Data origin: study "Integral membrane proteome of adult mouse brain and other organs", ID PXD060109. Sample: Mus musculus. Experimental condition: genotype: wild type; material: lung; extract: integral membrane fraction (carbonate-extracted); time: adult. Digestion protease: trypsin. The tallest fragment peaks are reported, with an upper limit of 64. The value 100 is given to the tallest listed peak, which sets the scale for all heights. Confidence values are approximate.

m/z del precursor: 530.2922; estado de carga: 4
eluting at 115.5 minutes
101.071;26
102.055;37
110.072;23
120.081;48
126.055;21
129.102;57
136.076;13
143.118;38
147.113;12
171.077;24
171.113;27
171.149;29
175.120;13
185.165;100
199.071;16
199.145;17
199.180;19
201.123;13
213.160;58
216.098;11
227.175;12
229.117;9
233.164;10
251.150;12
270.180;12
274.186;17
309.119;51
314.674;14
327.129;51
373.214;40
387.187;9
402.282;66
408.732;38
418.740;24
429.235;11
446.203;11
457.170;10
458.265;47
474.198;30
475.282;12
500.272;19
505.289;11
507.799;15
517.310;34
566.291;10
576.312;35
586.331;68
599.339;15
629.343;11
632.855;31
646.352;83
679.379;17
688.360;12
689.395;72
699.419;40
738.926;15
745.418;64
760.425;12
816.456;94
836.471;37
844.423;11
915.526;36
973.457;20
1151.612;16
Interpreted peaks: y1+ +K (147.113), y3+ +VR (402.282), y4+ +D (517.310), y5+ +E (646.352), y6+ +V (745.418), y6++ (373.214), y7+ +A (816.456), y7++ (408.732), y8+ +V (915.526), y8++ (458.265), y9++ +V (507.799), y13+++ (505.289), y1-H2O+ (129.102), y5-H2O++ (314.674), b2-H2O+ (199.071), b3-H2O+ (327.129), b4-H2O+ (474.198), b7-H2O+ (844.423), b8-H2O+ (973.457), a1+ (102.055), VA-CO internal (143.118), VA internal (171.113), VV-CO internal (171.149), VV internal (199.145), VE-CO internal (201.123), SQ internal (216.098), VE internal (229.117), VVA internal (270.180), KEE internal (387.187), LKEE internal (500.272), immonium Q (101.071), immonium F (120.081)
Sequences that fit:
  ESQFLKEELVVAVEDVRK	99%
Mods: none | Monoisotopic mass: 2117.1368 Da | Mass error: +1.3 ppm | Backbone bonds with an ion: 9 of 17 | From protein: Catenin alpha-1 (Ctnna1, P26231) | Precursor neutral mass: 2117.140 Da | Order not shown by the fragments: E1-L5, K6-L9, V16-R17
Further peaks fit a co-eluting peptide: IVLLSDIHLGPTVGR [z=3] - y1+ (175.120), b2+ (213.160), y6+ (586.331), y7+ (699.419), y8+ (836.471), y11+ (1151.612)